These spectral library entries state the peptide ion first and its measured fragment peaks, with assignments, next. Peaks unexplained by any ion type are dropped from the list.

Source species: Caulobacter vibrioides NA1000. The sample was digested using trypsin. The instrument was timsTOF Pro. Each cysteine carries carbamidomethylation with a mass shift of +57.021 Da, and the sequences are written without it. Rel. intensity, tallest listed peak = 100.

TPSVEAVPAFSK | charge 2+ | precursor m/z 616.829
268.129 / 3 b3-H2O
316.148 / 6 int(SVE)
357.212 / 3 a4
367.198 / 8 b4-H2O
381.212 / 5 y3
385.210 / 10 b4
484.240 / 3 int(PSVEA)
514.253 / 11 b5
549.302 / 25 y5
557.309 / 3 y11-H2O++
608.317 / 7 parent-NH3++
648.368 / 7 y6
684.359 / 6 b7
701.411 / 3 y7-H2O
719.407 / 23 y7
848.460 / 9 y8
1034.543 / 4 y10
1035.554 / 4 y10 iso1
1131.604 / 31 y11
1232.648 / 100 parent
Confidence: secure, 99%